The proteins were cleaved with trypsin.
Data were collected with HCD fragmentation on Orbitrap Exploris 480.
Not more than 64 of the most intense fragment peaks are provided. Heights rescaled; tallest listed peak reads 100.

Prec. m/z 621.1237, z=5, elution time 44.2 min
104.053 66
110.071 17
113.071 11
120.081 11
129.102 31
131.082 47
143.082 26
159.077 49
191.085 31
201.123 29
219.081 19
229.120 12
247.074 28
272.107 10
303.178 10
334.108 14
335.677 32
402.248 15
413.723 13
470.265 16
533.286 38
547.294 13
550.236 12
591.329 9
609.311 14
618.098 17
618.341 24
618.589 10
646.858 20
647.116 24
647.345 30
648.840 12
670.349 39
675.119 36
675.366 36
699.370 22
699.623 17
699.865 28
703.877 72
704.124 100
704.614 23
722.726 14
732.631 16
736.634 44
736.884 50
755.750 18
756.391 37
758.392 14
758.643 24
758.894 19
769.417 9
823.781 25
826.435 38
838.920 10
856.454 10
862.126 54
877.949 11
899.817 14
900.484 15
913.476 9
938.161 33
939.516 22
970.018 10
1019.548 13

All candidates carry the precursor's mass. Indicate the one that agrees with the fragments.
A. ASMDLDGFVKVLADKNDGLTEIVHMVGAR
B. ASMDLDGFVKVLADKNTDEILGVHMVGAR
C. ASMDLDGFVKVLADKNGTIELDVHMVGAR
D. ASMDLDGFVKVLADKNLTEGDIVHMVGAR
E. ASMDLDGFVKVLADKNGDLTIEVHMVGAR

B, ASMDLDGFVKVLADKNTDEILGVHMVGAR. Ion matches (b and y): 21 for A, 27 for B, 21 for C, 21 for D and 21 for E.

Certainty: confident
Peaks accounted for: Imm-M at 104.05; y24+++ at 862.13; b2 at 159.08; a2 at 131.08; y6 at 670.35; y8 at 826.44; y5 at 533.29; y14++ at 756.39; y26+++ at 938.16; y6++ at 335.68; internal-SM-CO at 191.09; internal-DL-CO at 201.12; y13++ 13C at 699.87; internal-MD at 247.07; y23+++ at 823.78; y13++ at 699.37; y9 at 939.52; internal-SM at 219.08; y21+++ at 755.75; Imm-H at 110.07; y9++ at 470.27; y4 at 402.25; internal-SMD at 334.11; y20+++ at 722.73; y25+++ at 899.82; y17+++ at 609.31; y8++ at 413.72; y15+++ at 547.29; y19++ at 1019.55; y12++ at 648.84; internal-DL at 229.12; Imm-F at 120.08; y16++ at 877.95; y3 at 303.18; b3-H2O at 272.11; y18++ at 970.02; y17++ at 913.48; y7 at 769.42; y11++ at 591.33